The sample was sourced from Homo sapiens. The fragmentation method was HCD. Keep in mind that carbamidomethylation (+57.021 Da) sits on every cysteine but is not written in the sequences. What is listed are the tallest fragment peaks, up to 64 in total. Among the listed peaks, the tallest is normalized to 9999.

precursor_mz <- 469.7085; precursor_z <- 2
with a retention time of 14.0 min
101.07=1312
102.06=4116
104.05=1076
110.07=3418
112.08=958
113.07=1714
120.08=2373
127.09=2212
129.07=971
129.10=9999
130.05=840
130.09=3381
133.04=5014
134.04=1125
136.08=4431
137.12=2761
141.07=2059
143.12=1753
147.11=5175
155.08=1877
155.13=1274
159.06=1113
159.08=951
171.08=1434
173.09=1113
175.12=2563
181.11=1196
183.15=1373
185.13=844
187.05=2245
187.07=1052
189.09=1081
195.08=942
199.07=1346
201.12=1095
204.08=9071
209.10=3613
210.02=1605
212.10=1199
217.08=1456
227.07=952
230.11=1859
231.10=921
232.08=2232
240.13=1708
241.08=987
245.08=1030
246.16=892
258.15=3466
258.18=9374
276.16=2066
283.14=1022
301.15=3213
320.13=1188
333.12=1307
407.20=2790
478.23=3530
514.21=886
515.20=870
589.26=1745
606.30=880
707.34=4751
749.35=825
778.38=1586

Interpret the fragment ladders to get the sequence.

At charge 2+, a precursor m/z of 469.7085 gives a neutral mass of 937.402 Da.

Take water plus a proton (19.018) as the start and read the y series from the C-terminus:
y1 147.11: +128.09 = K
y2 276.16: +129.05 = E
y3 407.20: +131.04 = M
y4 478.23: +71.03 = A
y5 606.30: +128.07 = Q
y6 707.34: +101.04 = T
y7 778.38: +71.04 = A
How far from the last y ion to MH+? 160.03 = C(+57.02)

Series: b; read from: N-terminus; start: a proton (1.007):
b2 232.08: +231.07 = perhaps A + C(+57.02) (order unknown)
b3 333.12: +101.04 = T

The peptide in the match is CATQAMEK, at 937.400 Da by calculation.

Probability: 99%
Peaks accounted for: [(101.07, "imm(Q)"), (102.06, "imm(E)"), (104.05, "imm(M)"), (129.10, "y1-H2O+"), (130.09, "y1-NH3+"), (133.04, "a1+"), (134.04, "a1+ 13C"), (147.11, "y1+"), (204.08, "a2+"), (232.08, "b2+"), (258.15, "y2-H2O+"), (276.16, "y2+"), (283.14, "int. ATQ-H2O"), (301.15, "int. ATQ"), (333.12, "b3+"), (407.20, "y3+"), (478.23, "y4+"), (514.21, "b5-H2O+"), (589.26, "y5-NH3+"), (606.30, "y5+"), (707.34, "y6+"), (778.38, "y7+")]